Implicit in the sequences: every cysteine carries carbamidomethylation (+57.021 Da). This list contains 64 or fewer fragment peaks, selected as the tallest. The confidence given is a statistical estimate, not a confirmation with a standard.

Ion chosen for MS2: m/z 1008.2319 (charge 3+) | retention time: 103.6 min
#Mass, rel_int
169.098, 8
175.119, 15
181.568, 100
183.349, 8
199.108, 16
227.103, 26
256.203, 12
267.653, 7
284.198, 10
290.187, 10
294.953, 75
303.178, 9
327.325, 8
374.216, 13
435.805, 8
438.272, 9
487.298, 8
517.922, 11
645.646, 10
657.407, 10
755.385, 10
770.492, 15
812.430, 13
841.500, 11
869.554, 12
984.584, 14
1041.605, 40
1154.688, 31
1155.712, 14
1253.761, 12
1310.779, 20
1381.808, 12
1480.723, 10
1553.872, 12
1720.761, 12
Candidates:
1) YTNPVVIQGAGAGAAVTAAGVLGDVIK[Acetyl]IAQR, 0.90
Mods: acetylation on K27 | Calculated mass: 3021.6611 Da | Precursor error: +4.2 ppm | Backbone bonds with an ion: 13 of 30 | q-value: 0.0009 | Source protein: Homoserine dehydrogenase (HOM6, P31116) | Residues: 328-358 | Taxon: Saccharomyces cerevisiae | Neutral mass: 3021.674 Da | Residues the ladder does not order: Y1-A18
Labelled peaks:
- y1, 175.12
- y2, 303.18
- y3, 374.22
- y4, 487.30
- y5, 657.41
- y6, 770.49
- y7, 869.55
- y8, 984.58
- y9, 1041.61
- y10, 1154.69
- y11, 1253.76
- y12, 1310.78
- y13, 1381.81

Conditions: Sample species: Saccharomyces cerevisiae. Experimental condition: material: cells; medium: medium lacking leucine and uracil. Enzyme used for proteolysis: trypsin. Mass spectrometer Orbitrap Eclipse, fragmentation HCD.